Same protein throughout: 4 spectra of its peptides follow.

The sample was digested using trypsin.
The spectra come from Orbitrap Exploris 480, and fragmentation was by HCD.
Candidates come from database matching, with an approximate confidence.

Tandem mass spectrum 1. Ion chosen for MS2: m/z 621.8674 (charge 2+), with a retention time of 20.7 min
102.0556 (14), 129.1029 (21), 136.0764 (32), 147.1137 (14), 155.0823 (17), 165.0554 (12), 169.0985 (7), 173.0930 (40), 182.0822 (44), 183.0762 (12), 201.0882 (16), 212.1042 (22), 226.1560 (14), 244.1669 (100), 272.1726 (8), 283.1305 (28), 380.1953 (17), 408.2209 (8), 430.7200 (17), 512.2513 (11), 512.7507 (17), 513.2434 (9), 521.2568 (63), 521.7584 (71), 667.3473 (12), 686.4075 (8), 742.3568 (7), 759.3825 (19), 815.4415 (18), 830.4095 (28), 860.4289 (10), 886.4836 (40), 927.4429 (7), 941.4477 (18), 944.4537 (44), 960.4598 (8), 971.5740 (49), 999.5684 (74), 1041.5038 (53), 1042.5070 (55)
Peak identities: {"147.1137": "y1", "244.1669": "y2", "686.4075": "b6", "815.4415": "b7", "886.4836": "b8", "999.5684": "b9", "129.1029": "y1-H2O", "226.1560": "y2-H2O", "971.5740": "a9", "102.0556": "imm E", "136.0764": "imm Y"}
Likeliest peptide: RVYVPAEAIPK
Match confidence: 99%
Runners-up: nothing close
Looks chimeric with: EAPNYRVETY (2+), giving y1 182.0822, b2 201.0882, y2 283.1305, y5 667.3473, y6 830.4095, y7 944.4537, y8 1041.5038

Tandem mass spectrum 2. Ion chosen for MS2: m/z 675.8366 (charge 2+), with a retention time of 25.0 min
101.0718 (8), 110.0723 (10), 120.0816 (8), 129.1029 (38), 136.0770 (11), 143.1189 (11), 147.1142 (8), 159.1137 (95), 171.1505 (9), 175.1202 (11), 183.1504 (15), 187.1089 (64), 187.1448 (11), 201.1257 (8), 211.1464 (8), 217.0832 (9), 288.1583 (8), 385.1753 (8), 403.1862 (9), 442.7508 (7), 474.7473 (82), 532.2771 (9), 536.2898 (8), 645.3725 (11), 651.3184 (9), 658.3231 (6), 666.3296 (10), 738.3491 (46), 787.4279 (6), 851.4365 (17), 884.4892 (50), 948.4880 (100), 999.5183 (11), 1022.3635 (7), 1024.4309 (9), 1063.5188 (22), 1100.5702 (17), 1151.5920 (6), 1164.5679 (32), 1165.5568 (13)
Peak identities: {"175.1202": "y1", "536.2898": "y4", "651.3184": "y5", "738.3491": "y6", "851.4365": "y7", "948.4880": "y8", "474.7473": "y8(2+)", "1063.5188": "y9", "1164.5679": "y10", "187.1089": "b2", "288.1583": "b3", "403.1862": "b4", "884.4892": "y8-CH4SO", "442.7508": "y8-CH4SO(2+)", "999.5183": "y9-CH4SO", "1100.5702": "y10-CH4SO", "385.1753": "b4-H2O", "159.1137": "a2", "183.1504": "int PI-CO", "201.1257": "int VT", "211.1464": "int PI", "217.0832": "int TD"}
Likeliest peptide: SVTDPISDM[Oxidation]LTR
Match confidence: 99%
Runners-up: nothing close

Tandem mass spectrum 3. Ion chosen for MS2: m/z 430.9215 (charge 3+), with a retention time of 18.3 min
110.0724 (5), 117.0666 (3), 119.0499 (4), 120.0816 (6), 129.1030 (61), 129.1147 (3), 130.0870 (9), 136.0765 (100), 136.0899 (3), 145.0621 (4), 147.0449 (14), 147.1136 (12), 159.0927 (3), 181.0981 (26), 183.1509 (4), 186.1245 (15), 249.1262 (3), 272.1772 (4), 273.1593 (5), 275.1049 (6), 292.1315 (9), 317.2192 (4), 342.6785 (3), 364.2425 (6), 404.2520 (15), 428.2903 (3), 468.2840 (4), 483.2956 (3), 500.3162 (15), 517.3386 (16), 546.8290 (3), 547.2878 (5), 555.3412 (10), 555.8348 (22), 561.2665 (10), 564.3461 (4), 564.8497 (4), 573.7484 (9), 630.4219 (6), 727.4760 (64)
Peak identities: {"147.1136": "y1", "317.2192": "y3", "404.2520": "y4", "517.3386": "y5", "630.4219": "y6", "727.4760": "y7", "364.2425": "y7(2+)", "428.2903": "y8(2+)", "500.3162": "y10(2+)", "564.3461": "y11(2+)", "292.1315": "b2", "129.1030": "y1-H2O", "130.0870": "y1-NH3", "555.3412": "y11-H2O(2+)", "555.8348": "y11-NH3(2+)", "275.1049": "b2-NH3", "117.0666": "int SG-CO", "145.0621": "int SG", "186.1245": "int GK", "273.1593": "int SGK", "468.2840": "int PIISG", "136.0765": "imm Y", "564.8497": "y11(2+) iso1"}
Likeliest peptide: YQSGKPIISGLK
Match confidence: 99%
Runners-up: nothing close

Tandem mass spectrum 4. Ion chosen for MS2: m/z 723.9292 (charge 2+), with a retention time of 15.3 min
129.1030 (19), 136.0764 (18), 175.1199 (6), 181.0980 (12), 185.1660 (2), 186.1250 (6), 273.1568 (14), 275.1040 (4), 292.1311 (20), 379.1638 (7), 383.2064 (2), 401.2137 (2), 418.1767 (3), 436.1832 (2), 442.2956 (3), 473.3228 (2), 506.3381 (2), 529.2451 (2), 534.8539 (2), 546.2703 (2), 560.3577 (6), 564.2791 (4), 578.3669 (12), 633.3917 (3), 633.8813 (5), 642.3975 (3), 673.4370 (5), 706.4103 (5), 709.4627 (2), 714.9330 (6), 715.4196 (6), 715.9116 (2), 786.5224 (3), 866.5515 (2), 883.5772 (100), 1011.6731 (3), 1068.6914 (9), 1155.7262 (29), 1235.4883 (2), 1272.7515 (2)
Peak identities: {"175.1199": "y1", "473.3228": "y4", "560.3577": "y5", "673.4370": "y6", "786.5224": "y7", "883.5772": "y8", "442.2956": "y8(2+)", "1011.6731": "y9", "506.3381": "y9(2+)", "1068.6914": "y10", "534.8539": "y10(2+)", "1155.7262": "y11", "578.3669": "y11(2+)", "642.3975": "y12(2+)", "292.1311": "b2", "379.1638": "b3", "436.1832": "b4", "564.2791": "b5", "1272.7515": "b12", "866.5515": "y8-NH3", "633.3917": "y12-H2O(2+)", "633.8813": "y12-NH3(2+)", "275.1040": "b2-NH3", "418.1767": "b4-H2O", "546.2703": "b5-H2O", "714.9330": "parent-H2O(2+)", "715.4196": "parent-NH3(2+)", "186.1250": "int GK", "273.1568": "int SGK", "401.2137": "int QSGK", "136.0764": "imm Y"}
Likeliest peptide: YQSGKPIISGLKR
Match confidence: 99%
Runners-up: nothing close

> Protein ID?
Small ribosomal subunit protein uS8 (rpsH, A0A4P6I3H3, Solidesulfovibrio carbinolicus).

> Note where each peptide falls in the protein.
SVTDPISDMLTR (2-13), YQSGKPIISGLK (62-73), YQSGKPIISGLKR (62-74), RVYVPAEAIPK (81-91).

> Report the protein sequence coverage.
Together they cover 36 out of 127 residues (28%).